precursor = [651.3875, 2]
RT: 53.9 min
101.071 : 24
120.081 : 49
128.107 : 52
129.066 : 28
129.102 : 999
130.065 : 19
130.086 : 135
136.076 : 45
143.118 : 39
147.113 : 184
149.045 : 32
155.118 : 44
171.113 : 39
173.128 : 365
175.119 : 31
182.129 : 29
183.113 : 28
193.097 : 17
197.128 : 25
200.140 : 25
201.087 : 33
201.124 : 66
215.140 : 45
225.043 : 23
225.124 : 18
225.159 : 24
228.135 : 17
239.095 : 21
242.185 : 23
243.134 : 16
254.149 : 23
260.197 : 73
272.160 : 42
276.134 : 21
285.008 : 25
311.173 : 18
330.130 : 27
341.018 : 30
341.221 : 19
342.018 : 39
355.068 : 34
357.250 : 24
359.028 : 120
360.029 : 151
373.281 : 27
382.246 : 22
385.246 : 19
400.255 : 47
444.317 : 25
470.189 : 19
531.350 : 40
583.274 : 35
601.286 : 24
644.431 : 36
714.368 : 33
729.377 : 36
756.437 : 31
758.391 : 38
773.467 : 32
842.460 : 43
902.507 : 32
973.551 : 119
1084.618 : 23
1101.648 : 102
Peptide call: SIKAEEISALIK
Confidence in the match: 99%
PTMs: none; Chemical formula: C58H104N14O19; Theoretical neutral mass: 1300.7602 Da; Intensity explained: 64%; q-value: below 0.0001; Taxon: Priestia megaterium; Neutral mass: 1300.760 Da
Fragment annotation:
m/z 129.102: y1-H2O
m/z 130.086: y1-NH3
m/z 147.113: y1
m/z 173.128: a2
m/z 183.113: b2-H2O
m/z 201.124: b2
m/z 242.185: y2-H2O
m/z 254.149: internal ISA-H2O
m/z 260.197: y2
m/z 272.160: internal ISA
m/z 330.130: internal AEE
m/z 373.281: y3
m/z 382.246: b4-H2O
m/z 385.246: internal ISAL
m/z 400.255: b4
m/z 444.317: y4
m/z 531.350: y5
m/z 644.431: y6
m/z 756.437: y7-NH3
m/z 773.467: y7
m/z 902.507: y8
m/z 973.551: y9
m/z 1084.618: y10-NH3
m/z 1101.648: y10

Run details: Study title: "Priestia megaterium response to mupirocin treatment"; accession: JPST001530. Sample organism: Priestia megaterium NBRC 15308 = ATCC 14581. Conditions of this sample: strain: NBRC 15308 (ATCC 14581). Protease for the digest: trypsin. For these measurements the instrument was Q Exactive.